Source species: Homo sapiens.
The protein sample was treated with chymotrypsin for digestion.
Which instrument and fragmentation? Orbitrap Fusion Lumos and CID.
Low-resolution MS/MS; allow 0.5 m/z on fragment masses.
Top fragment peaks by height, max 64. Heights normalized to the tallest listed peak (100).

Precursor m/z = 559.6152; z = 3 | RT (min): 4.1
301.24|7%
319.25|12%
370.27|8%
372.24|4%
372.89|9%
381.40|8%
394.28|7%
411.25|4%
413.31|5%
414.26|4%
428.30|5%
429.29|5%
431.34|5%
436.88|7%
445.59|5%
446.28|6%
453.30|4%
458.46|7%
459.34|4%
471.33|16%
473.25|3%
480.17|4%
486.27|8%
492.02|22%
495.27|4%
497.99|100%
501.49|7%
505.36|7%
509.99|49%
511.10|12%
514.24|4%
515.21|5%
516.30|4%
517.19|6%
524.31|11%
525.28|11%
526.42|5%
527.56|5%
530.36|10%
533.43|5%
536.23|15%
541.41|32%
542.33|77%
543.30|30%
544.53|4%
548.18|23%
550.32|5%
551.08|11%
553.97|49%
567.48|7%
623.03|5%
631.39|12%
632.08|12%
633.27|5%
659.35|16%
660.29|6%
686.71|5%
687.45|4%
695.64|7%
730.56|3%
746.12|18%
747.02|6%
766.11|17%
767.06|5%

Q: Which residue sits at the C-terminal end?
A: Residue: glutamine (Q).

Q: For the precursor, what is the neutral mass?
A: First m/z − 1.00728, then × 3: 1675.824 Da.

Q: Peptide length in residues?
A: Residue count: 14.

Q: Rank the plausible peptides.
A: ADTQKDKEQKRMAQ (confidence 99%)

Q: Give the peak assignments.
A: y6++ = 381.40; y8++ = 509.99; y12++ = 746.12; y12+++ = 497.99; y13+++ = 536.23; b6+ = 659.35; b13++ = 766.11; y10++ or a6+ = 631.39; precursor-H2O+++ = 553.97; b6+ isotope = 660.29

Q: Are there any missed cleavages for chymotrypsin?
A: Missed cleavages: none.